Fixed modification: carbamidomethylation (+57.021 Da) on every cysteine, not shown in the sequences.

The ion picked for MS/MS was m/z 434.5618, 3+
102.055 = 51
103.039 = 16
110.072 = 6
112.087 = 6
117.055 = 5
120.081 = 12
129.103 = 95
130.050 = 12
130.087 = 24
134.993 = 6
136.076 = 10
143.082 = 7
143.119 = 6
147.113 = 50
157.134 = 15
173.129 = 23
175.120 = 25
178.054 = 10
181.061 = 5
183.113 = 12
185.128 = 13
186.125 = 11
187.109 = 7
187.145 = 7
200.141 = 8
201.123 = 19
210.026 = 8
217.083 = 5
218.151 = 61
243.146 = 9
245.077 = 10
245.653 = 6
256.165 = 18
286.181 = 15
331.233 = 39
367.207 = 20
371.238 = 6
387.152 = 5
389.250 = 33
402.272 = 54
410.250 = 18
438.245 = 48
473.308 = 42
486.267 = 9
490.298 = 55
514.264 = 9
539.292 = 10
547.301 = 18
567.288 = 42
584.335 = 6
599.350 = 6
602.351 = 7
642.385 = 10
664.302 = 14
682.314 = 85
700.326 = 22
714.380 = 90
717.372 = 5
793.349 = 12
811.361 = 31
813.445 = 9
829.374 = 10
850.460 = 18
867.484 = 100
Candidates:
1. EVRAEDEAALAK (prob. 0.99)
Elemental formula: C54H92N16O21 | Error: +1.0 ppm | Intensity explained: 56% | Measured neutral mass: 1300.664 Da | Order not fixed by the main ion series: E1-E5
Assignments:
102.055 = 51 [a1]
103.039 = 16 [?]
110.072 = 6 [?]
112.087 = 6 [R-NH3 immonium]
117.055 = 5 [?]
120.081 = 12 [?]
129.103 = 95 [y1-H2O]
130.050 = 12 [?]
130.087 = 24 [y1-NH3]
134.993 = 6 [?]
136.076 = 10 [?]
143.082 = 7 [int AA]
143.119 = 6 [?]
147.113 = 50 [y1]
157.134 = 15 [int AL-CO]
173.129 = 23 [?]
175.120 = 25 [?]
178.054 = 10 [?]
181.061 = 5 [?]
183.113 = 12 [?]
185.128 = 13 [int AL]
186.125 = 11 [?]
187.109 = 7 [?]
187.145 = 7 [?]
200.141 = 8 [y2-H2O]
201.123 = 19 [a2]
210.026 = 8 [?]
217.083 = 5 [int ED-CO]
218.151 = 61 [y2]
243.146 = 9 [?]
245.077 = 10 [int ED]
245.653 = 6 [?]
256.165 = 18 [int AAL]
286.181 = 15 [?]
331.233 = 39 [y3]
367.207 = 20 [b3-H2O]
371.238 = 6 [?]
387.152 = 5 [int DEAA]
389.250 = 33 [?]
402.272 = 54 [y4]
410.250 = 18 [?]
438.245 = 48 [b4-H2O]
473.308 = 42 [y5]
486.267 = 9 [?]
490.298 = 55 [?]
514.264 = 9 [?]
539.292 = 10 [?]
547.301 = 18 [?]
567.288 = 42 [b5-H2O]
584.335 = 6 [y6-H2O]
599.350 = 6 [?]
602.351 = 7 [y6]
642.385 = 10 [?]
664.302 = 14 [?]
682.314 = 85 [b6-H2O]
700.326 = 22 [b6]
714.380 = 90 [?]
717.372 = 5 [y7]
793.349 = 12 [?]
811.361 = 31 [b7-H2O]
813.445 = 9 [?]
829.374 = 10 [b7]
850.460 = 18 [?]
867.484 = 100 [?]

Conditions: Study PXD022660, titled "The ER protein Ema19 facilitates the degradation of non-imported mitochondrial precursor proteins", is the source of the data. Species listed for the study: Chlamydomonas reinhardtii and Saccharomyces cerevisiae. Conditions of this sample: material: cell lysate; medium: full medium with 2% glucose; extract: GFP-Trap co-immunoprecipitation, on-bead tryptic digest. The peptides result from digestion with trypsin. MS/MS acquired on Q Exactive HF. The software merged each recognised isotope cluster into one peak at charge 1.